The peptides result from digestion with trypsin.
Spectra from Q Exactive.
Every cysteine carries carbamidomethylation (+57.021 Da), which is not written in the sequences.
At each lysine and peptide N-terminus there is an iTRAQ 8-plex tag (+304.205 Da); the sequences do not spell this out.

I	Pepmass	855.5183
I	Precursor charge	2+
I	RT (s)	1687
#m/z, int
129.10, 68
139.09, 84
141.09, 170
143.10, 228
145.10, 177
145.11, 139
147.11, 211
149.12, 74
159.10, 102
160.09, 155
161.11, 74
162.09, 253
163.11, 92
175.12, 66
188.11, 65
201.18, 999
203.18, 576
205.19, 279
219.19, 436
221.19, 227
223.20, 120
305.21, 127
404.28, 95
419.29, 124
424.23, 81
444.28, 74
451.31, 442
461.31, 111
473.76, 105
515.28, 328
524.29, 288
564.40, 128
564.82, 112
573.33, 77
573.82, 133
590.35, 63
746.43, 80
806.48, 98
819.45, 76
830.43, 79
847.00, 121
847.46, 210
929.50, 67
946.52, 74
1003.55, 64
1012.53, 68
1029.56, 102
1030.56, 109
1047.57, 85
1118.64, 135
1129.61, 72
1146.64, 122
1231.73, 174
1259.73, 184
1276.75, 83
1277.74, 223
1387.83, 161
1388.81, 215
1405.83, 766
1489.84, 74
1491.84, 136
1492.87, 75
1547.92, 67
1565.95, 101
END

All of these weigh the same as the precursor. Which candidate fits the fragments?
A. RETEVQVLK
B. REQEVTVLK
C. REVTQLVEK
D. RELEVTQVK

The answer is REQEVTVLK, option B. Matched b and y ions by option: 9 for A, 13 for B, 4 for C and 4 for D.

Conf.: 0.99
Annotated peaks: 424.23 is b4++, 451.31 is y1, 461.31 is b1, 473.76 is b5++, 515.28 is b6-H2O++, 524.29 is b6++, 564.40 is y2, 564.82 is b7-H2O++, 573.33 is b2-NH3, 573.82 is b7++, 590.35 is b2, 830.43 is b4-NH3, 847.00 is prec-NH3++, 847.46 is b4, 929.50 is b5-NH3, 946.52 is b5, 1029.56 is b6-H2O, 1030.56 is b6-H2O isotope, 1047.57 is b6, 1118.64 is a7, 1129.61 is b7-NH3, 1146.64 is b7, 1231.73 is y8-H2O, 1259.73 is b8